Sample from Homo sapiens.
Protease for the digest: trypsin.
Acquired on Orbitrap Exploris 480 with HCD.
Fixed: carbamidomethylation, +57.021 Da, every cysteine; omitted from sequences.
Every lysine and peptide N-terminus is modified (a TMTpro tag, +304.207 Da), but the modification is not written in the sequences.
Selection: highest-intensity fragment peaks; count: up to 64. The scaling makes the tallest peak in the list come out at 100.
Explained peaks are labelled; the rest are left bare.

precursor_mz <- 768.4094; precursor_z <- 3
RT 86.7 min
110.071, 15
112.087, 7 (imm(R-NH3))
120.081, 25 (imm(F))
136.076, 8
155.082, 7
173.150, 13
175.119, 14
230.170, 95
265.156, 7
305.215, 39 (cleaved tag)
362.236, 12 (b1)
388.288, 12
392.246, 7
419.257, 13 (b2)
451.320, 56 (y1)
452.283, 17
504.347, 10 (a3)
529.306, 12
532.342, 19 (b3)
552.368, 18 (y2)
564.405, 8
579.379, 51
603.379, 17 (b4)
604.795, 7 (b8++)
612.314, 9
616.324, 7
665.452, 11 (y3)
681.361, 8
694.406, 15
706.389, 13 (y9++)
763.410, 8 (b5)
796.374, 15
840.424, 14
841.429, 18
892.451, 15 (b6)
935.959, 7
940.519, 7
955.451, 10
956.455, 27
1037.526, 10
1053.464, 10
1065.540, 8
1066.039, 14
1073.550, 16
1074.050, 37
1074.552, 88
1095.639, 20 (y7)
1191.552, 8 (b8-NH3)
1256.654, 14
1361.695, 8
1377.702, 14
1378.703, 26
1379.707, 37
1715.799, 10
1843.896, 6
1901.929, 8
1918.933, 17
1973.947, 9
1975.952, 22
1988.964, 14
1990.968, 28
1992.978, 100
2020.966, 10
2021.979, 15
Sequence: GGIACECRPGFELTK (prob. 99%)
Mods: only the fixed ones; Formula: C87[13C]14H165N23[15N]4O29S2; Bonds covered: 10 of 14; Protein's organism: Homo sapiens; Precursor neutral mass: 2302.206 Da; Order not fixed by the main ion series: C7-R8, P9-E12